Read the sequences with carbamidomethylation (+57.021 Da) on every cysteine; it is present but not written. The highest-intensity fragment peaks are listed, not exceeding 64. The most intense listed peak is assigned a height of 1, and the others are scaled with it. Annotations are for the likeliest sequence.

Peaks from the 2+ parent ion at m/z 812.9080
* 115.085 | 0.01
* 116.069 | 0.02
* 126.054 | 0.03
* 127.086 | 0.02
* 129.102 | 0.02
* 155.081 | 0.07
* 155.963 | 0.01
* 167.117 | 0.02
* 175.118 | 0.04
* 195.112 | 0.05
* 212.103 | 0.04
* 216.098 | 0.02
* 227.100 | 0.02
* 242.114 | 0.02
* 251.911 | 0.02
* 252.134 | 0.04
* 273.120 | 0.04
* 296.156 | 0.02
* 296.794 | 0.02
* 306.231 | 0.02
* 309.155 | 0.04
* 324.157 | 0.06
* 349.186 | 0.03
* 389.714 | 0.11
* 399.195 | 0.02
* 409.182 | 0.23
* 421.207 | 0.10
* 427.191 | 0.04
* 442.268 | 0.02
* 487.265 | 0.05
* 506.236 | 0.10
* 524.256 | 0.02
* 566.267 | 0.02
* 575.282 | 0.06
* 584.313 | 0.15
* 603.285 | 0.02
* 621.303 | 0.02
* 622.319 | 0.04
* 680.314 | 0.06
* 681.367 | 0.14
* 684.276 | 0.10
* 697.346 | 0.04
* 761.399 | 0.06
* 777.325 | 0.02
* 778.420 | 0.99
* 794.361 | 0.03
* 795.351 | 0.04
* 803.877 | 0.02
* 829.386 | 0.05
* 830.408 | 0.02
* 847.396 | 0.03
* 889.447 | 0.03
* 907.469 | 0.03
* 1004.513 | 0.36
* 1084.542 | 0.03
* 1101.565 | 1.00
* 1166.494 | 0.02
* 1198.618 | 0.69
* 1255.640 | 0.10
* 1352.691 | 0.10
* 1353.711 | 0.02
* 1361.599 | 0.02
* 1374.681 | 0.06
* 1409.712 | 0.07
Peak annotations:
- y1, 175.118
- y4, 487.265
- y5, 584.313
- y6, 681.367
- y7, 778.420
- y8, 907.469
- y9, 1004.513
- y10, 1101.565
- y11, 1198.618
- y12, 1255.640
- y13, 1352.691
- y14, 1409.712
- b3, 216.098
- b4, 273.120
- b6, 427.191
- b8, 621.303
- b10, 847.396
- y7-17, 761.399
- y8-18, 889.447
- y10-17, 1084.542
- b6-18, 409.182
- b7-18, 506.236
- b8-18, 603.285
- b10-18, 829.386
- a6, 399.195
- internal GP-28, 127.086
- internal GP, 155.081
- internal PP-28, 167.117
- internal PP, 195.112
- internal GPG, 212.103
- internal PE, 227.100
- internal PGP, 252.134
- internal GPGP, 309.155
- internal PPE, 324.157
- internal PGPP, 349.186
- internal PPPE, 421.207
- internal PGPPPE, 575.282
Hits:
- SGAGPGPPPEPPPPSQR [99%]
Elemental formula: C71H109N21O23
Calculated mass: 1623.8005 Da
Backbone bonds with an ion: 12 of 16
Neutral mass: 1623.801 Da

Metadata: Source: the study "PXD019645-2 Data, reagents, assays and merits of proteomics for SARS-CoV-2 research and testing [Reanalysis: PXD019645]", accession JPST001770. The digestion used trypsin. MS/MS acquired on Orbitrap Fusion Lumos.